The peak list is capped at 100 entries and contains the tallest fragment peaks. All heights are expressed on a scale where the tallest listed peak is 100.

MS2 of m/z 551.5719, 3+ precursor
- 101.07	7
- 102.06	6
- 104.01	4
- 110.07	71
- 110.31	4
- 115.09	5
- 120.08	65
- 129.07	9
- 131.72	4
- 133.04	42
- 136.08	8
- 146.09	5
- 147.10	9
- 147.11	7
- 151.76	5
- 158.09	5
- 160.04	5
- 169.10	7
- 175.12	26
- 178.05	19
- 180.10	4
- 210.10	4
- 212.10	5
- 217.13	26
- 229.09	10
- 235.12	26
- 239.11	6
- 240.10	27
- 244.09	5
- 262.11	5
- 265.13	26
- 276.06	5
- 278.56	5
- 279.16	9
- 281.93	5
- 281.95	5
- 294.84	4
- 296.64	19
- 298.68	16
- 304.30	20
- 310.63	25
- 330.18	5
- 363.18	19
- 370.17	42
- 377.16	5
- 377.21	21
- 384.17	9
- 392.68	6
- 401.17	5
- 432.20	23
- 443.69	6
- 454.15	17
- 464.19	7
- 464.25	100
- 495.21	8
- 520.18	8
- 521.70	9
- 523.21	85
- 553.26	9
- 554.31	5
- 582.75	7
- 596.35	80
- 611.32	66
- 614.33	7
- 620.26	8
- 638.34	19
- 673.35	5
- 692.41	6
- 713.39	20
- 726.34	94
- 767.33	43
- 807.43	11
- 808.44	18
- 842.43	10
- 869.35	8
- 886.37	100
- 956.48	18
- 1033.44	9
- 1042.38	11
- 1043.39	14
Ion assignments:
y7: 886.37
y4: 464.25
y6: 726.34
b4: 523.21
immonium H: 110.07
y5: 611.32
immonium F: 120.08
b6: 767.33
immonium C(cam): 133.04
b2: 235.12
y1: 175.12
b5(2+): 310.63
y3: 377.21
b3: 363.18
b8 isotope: 1043.39
b8: 1042.38
y8: 1033.44
b8(2+): 521.70
b6(2+): 384.17
b5: 620.26
a4: 495.21
internal PFC[+57.0215]D: 520.18
y7-NH3: 869.35
b7(2+): 464.19
immonium Q: 101.07
y7(2+): 443.69
y1-NH3: 158.09
internal C[+57.0215]D: 276.06
b4(2+): 262.11
First choice: PHQC[+57.0215]PFC[+57.0215]DFSTTR (confident)
Modified residues: carbamidomethylation on C4 and carbamidomethylation on C7; Calculated mass: 1651.6871 Da; Backbone bonds with an ion: 10 of 12; Protein: Zinc finger protein 142 (ZNF142, P52746); Residues: 1199-1211; Observed mass: 1651.694 Da

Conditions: The analysed material came from Homo sapiens. Sample details: strain: U2OS; material: cells; method: Q Exactive HF; fraction: F4. Peptides were produced with trypsin as the protease. The fragmentation method was HCD.